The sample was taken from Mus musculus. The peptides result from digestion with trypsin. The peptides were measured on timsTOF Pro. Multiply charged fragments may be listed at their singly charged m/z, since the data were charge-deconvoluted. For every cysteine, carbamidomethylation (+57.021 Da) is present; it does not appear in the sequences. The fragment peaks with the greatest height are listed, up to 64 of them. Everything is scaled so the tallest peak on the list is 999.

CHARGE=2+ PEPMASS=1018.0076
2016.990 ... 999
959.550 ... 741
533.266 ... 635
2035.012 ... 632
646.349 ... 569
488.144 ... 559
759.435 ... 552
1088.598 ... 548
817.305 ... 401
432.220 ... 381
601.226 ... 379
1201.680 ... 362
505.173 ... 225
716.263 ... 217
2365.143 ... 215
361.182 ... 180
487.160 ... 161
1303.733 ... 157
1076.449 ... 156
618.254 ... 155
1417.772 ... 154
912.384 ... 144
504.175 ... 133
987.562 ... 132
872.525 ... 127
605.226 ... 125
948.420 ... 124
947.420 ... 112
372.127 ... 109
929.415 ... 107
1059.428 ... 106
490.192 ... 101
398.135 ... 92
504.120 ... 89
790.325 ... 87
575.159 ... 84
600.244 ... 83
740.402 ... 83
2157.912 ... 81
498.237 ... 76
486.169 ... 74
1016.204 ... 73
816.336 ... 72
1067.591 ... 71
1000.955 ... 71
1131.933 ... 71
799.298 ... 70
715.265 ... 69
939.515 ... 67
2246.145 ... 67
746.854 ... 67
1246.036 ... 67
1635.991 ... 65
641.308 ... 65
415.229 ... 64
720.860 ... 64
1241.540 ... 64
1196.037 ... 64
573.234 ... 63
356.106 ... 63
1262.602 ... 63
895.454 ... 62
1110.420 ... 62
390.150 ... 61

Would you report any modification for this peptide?
No reportable modification.

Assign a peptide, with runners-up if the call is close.
QTCDLDTLESLLLTAADR - 99%

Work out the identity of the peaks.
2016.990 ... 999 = unassigned
959.550 ... 741 = y9
533.266 ... 635 = y5
2035.012 ... 632 = precursor
646.349 ... 569 = y6
488.144 ... 559 = b4-NH3
759.435 ... 552 = y7
1088.598 ... 548 = y10
817.305 ... 401 = b7-NH3
432.220 ... 381 = y4
601.226 ... 379 = b5-NH3
1201.680 ... 362 = y11
505.173 ... 225 = b4
716.263 ... 217 = b6-NH3
2365.143 ... 215 = unassigned
361.182 ... 180 = y3
487.160 ... 161 = b4-H2O
1303.733 ... 157 = unassigned
1076.449 ... 156 = b9
618.254 ... 155 = b5
1417.772 ... 154 = y13
912.384 ... 144 = unassigned
504.175 ... 133 = internal-CDLD
987.562 ... 132 = unassigned
872.525 ... 127 = y8
605.226 ... 125 = unassigned
948.420 ... 124 = b8 13C
947.420 ... 112 = b8
372.127 ... 109 = b3-H2O
929.415 ... 107 = b8-H2O
1059.428 ... 106 = b9-NH3
490.192 ... 101 = unassigned
398.135 ... 92 = unassigned
504.120 ... 89 = unassigned
790.325 ... 87 = unassigned
575.159 ... 84 = unassigned
600.244 ... 83 = b5-H2O
740.402 ... 83 = unassigned
2157.912 ... 81 = unassigned
498.237 ... 76 = unassigned
486.169 ... 74 = unassigned
1016.204 ... 73 = unassigned
816.336 ... 72 = unassigned
1067.591 ... 71 = unassigned
1000.955 ... 71 = unassigned
1131.933 ... 71 = unassigned
799.298 ... 70 = unassigned
715.265 ... 69 = b6-H2O
939.515 ... 67 = unassigned
2246.145 ... 67 = unassigned
746.854 ... 67 = unassigned
1246.036 ... 67 = unassigned
1635.991 ... 65 = unassigned
641.308 ... 65 = unassigned
415.229 ... 64 = unassigned
720.860 ... 64 = unassigned
1241.540 ... 64 = unassigned
1196.037 ... 64 = unassigned
573.234 ... 63 = unassigned
356.106 ... 63 = unassigned
1262.602 ... 63 = unassigned
895.454 ... 62 = unassigned
1110.420 ... 62 = unassigned
390.150 ... 61 = b3

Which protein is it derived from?
UDP-glucose:glycoprotein glucosyltransferase 1 (Uggt1, Q6P5E4), residues 157 to 174.

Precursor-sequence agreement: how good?
Calculated m/z 1018.0042 implies an error of +3.3 ppm.